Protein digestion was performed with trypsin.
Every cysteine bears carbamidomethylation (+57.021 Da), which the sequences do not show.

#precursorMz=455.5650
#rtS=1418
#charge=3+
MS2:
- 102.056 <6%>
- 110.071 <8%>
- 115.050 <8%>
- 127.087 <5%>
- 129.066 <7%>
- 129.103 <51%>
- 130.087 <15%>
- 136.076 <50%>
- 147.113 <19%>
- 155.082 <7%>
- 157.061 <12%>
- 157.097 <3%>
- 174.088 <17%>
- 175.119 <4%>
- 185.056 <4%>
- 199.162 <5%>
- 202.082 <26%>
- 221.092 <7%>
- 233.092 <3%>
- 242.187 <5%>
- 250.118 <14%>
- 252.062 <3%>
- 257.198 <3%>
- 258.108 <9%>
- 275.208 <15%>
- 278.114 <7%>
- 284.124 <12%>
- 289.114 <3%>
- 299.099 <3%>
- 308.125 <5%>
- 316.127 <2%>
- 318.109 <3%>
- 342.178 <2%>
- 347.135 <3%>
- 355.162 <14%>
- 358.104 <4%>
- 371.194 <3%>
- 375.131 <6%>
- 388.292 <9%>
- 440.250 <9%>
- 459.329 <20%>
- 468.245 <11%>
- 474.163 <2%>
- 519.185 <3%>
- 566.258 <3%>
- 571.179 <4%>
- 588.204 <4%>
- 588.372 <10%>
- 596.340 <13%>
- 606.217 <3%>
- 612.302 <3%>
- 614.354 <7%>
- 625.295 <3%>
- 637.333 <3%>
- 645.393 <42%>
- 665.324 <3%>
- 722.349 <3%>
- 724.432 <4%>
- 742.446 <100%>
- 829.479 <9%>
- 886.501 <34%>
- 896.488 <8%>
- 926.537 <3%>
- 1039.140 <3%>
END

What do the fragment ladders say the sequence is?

Precursor: m/z 455.5650; charge: 3+; neutral mass: 1363.673 Da.

y-ion series, C-terminus onward, starting at 19.018 (water plus a proton):
y1 147.113: +128.095 = K
y2 275.208: +128.095 = K
y3 388.292: +113.084 = L/I
y4 459.329: +71.037 = A
y5 588.372: +129.043 = E
y6 645.393: +57.021 = G
y7 742.446: +97.053 = P
y8 829.479: +87.033 = S
y9 886.501: +57.022 = G
Delta (MH+ - last y): 478.18 = unidentified residues

For the b series, read from the N-terminus and start from a proton (1.007):
b2 202.082: +201.075 = tentatively N + S, order unknown
b3 316.127: +114.045 = N

Joining the ladders at b 316.127 and y 886.501: 163.06 = Y

These steps get as far as [gap 201.075]NYGSPGEALKK, leaving the gaps open. I and L are not distinguished.

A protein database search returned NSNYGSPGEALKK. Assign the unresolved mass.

The gap of 201.075 is NS, calculated 201.075.
Peptide mass: 1363.673 Da (calculated).

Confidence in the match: confident, 99%
Peaks accounted for:
m/z 102.056: imm. E
m/z 127.087: PG-CO internal
m/z 129.103: y1-H2O
m/z 130.087: y1-NH3
m/z 136.076: imm. Y
m/z 147.113: y1
m/z 155.082: PG internal
m/z 174.088: a2
m/z 185.056: b2-NH3
m/z 202.082: b2
m/z 221.092: YG internal
m/z 242.187: LK internal
m/z 250.118: NY-CO internal
m/z 257.198: y2-H2O
m/z 258.108: GEA internal
m/z 275.208: y2
m/z 278.114: NY internal
m/z 284.124: PGE internal
m/z 299.099: b3-NH3
m/z 308.125: YGS internal
m/z 316.127: b3
m/z 355.162: PGEA internal
m/z 371.194: GEAL internal
m/z 388.292: y3
m/z 459.329: y4
m/z 468.245: PGEAL internal
m/z 519.185: b5-NH3
m/z 588.372: y5
m/z 596.340: PGEALK internal
m/z 606.217: b6-NH3
m/z 645.393: y6
m/z 724.432: y7-H2O
m/z 742.446: y7
m/z 829.479: y8
m/z 886.501: y9